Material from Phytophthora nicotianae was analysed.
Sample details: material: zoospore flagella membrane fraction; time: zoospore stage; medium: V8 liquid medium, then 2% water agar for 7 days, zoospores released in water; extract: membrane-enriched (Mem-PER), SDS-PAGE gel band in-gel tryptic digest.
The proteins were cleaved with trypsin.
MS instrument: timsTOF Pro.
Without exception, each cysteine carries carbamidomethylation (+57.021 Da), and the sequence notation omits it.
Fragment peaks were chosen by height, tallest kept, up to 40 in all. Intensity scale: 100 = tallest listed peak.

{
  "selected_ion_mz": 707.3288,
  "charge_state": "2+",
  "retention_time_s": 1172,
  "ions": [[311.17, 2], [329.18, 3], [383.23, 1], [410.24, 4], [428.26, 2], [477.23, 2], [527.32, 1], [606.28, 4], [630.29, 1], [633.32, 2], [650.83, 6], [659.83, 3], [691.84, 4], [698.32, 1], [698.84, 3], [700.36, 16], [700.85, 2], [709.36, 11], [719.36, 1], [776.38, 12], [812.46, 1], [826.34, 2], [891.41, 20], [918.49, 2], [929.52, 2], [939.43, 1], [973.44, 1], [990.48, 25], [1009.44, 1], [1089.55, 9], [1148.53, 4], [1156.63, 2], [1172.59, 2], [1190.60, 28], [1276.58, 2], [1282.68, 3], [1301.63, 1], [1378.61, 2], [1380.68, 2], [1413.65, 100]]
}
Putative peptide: HQDDWVLDTER (strong)
Modifications: none; Monoisotopic mass: 1412.6321 Da; Matched intensity: 4%; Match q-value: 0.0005; Protein's organism: Phytophthora nicotianae; Residues the ladder does not order: D3-V6, L7-D8, T9-R11
Identified fragments: {"y9": 1148.53, "y10": 1276.58, "y5": 633.32, "b8": 1009.44, "y10-NH3^2+": 630.29, "precursor-H2O^2+": 698.32}